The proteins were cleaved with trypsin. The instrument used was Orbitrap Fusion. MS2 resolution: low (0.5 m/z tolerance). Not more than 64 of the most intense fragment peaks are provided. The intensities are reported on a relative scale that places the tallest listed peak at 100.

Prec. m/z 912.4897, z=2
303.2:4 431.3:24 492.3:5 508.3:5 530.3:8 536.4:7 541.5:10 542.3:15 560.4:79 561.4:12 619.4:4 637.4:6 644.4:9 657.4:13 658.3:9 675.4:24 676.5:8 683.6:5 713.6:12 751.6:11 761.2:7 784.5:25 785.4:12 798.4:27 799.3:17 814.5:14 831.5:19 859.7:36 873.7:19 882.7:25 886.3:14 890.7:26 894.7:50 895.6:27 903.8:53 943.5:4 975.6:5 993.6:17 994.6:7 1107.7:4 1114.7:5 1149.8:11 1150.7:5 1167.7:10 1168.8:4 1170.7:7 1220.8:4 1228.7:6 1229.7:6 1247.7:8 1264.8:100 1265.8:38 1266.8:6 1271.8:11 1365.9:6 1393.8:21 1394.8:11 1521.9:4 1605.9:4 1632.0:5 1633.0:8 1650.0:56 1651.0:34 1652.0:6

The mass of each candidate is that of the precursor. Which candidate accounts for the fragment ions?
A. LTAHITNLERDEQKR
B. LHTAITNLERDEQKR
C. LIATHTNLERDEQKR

C, i.e. LIATHTNLERDEQKR. The b and y ions that match come to 16 for A, 16 for B and 18 for C.

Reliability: 99%
Peaks accounted for:
ion	m/z
y2	303.2
y3	431.3
a5	508.3
b5	536.4
y4-18	542.3
y4	560.4
y4 13C	561.4
b6-18	619.4
b6	637.4
y5-18	657.4
y5	675.4
y5 13C	676.5
y11(2+)	713.6
b7	751.6
y6-17	814.5
y6	831.5
precursor-18(2+)	903.8
y7-17	943.5
b9-18	975.6
b9	993.6
b9 13C	994.6
b10	1149.8
b10 13C	1150.7
y9-17	1170.7
b11-17	1247.7
b11	1264.8
b11 13C	1265.8
y10-17	1271.8
a12	1365.9
b12	1393.8
b12 13C	1394.8
b13	1521.9
b14-18	1632.0
b14-17	1633.0
b14	1650.0
b14 13C	1651.0